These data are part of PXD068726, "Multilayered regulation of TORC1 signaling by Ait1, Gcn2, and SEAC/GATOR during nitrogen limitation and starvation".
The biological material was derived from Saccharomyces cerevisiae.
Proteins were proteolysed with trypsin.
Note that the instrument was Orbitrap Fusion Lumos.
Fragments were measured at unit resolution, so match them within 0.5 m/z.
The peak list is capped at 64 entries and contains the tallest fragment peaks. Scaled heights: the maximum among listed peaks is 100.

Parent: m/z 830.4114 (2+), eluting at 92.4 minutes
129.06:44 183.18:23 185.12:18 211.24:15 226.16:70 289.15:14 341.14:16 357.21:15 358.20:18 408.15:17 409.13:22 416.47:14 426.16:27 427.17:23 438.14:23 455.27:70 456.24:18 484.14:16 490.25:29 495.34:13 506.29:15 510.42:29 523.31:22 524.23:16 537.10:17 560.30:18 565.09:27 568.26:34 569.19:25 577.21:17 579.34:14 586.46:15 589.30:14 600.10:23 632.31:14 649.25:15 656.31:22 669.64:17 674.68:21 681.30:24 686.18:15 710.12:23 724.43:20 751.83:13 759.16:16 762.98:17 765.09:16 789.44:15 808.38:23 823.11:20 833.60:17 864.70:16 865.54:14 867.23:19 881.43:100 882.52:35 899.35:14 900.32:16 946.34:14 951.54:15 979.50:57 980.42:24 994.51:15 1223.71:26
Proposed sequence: IPQNDIPQTES(+79.97)PLK (confidence 0.99)
Modifications: phosphorylation on S11 | Formula: C69H115N18O27P | Intensity explained: 32% | From protein: Mediator of RNA polymerase II transcription subunit 13 (SSN2, P38931) | Protein positions: 738-751 | Order not shown by the fragments: I1-P2, Q3-D5, P7-S11, P12-K14
Assigned peaks: 129.06 y1-H2O, 183.18 a2, 211.24 b2, 357.21 y3, 426.16 y4-H3PO4, 490.25 y8(2+), 506.29 y4-H2O, 568.26 b5, 656.31 y6-H3PO4, 681.30 b6, 881.43 y8-H3PO4, 979.50 y8, 980.42 y8 M+1, 994.51 y9-H3PO4, 1223.71 y11-H3PO4